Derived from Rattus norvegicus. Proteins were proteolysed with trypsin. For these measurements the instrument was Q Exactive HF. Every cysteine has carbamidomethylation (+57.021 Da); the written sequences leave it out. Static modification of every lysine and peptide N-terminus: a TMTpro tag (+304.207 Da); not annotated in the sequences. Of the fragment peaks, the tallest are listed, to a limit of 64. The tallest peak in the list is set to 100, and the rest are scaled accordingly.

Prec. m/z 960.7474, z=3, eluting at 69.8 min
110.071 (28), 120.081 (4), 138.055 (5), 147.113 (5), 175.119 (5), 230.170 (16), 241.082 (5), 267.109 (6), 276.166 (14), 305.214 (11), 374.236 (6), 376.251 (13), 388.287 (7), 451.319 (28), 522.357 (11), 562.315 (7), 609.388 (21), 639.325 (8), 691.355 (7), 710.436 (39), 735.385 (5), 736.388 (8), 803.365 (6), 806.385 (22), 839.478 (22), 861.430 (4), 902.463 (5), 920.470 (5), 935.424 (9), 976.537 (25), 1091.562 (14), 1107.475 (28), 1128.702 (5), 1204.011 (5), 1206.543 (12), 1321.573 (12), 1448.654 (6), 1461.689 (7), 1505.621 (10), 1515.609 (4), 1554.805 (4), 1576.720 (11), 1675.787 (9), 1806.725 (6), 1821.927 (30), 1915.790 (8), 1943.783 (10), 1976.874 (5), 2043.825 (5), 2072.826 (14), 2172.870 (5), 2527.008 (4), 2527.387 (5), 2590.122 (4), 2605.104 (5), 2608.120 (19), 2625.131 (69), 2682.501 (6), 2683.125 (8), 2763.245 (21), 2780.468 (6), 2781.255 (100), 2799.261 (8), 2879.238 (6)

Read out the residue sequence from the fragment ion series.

Precursor m/z = 960.7474, charge = 3+, neutral mass = 2879.220 Da.

The y series is read from the C-terminus and starts from water plus a proton (19.018):
y1 451.319: +432.301 = K(+304.21)
y2 522.357: +71.038 = A
y3 609.388: +87.031 = S
y4 710.436: +101.048 = T
y5 839.478: +129.042 = E
y6 976.537: +137.059 = H
y7 1091.562: +115.025 = D
What is left from the last y ion to MH+: 1788.67 = a stretch that the mass alone does not identify

b ladder, starting at 1.007 for a proton, read from the N-terminus:
b1 376.251: +375.244 = A with the terminal +304.21
b(n) 562.315: +186.064 = perhaps W, or A + D, or E + G (order unknown)
b(n) 691.355: +129.040 = E
b(n) 806.385: +115.030 = D
b(n) 935.424: +129.039 = E
b(n) 1107.475: +172.051 = perhaps D + G (order unknown)
b(n) 1206.543: +99.068 = V
b(n) 1321.573: +115.030 = D

Across the two ladders, b 1321.573 to the complement of y 1091.562: 468.10 = a stretch that the mass alone does not identify

Reading, N- to C-terminus: A[186.064]EDE[172.051]VD[468.10]DHETSAK (unresolved stretches are given as masses).

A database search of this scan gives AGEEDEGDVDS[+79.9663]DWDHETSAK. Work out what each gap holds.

186.064 Da is GE, whose residues add up to 186.064.
172.051 Da is GD, whose residues add up to 172.048.
468.10 Da is S[+79.9663]DW, whose residues add up to 468.105.
The peptide's calculated mass is 2879.227 Da.

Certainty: 0.99
Identified fragments: y1 = 451.319, y2 = 522.357, y3 = 609.388, y4 = 710.436, y5 = 839.478, y6 = 976.537, y7 = 1091.562, y8²⁺ = 639.325, b1 = 376.251, b3 = 562.315, b4 = 691.355, b5 = 806.385, b6 = 935.424, b8 = 1107.475, b9 = 1206.543, b10 = 1321.573, y10-H3PO4 = 1461.689, y11-H3PO4 = 1576.720, y12-H3PO4 = 1675.787, y15-H3PO4 = 1976.874, y16-NH3 = 2172.870, y19-H3PO4²⁺ = 1204.011, b12-H3PO4 = 1505.621, b14-H3PO4 = 1806.725, b15-H3PO4 = 1943.783, b16-H3PO4 = 2072.826, internal-HE = 267.109, Imm-H = 110.071, intact tag = 305.214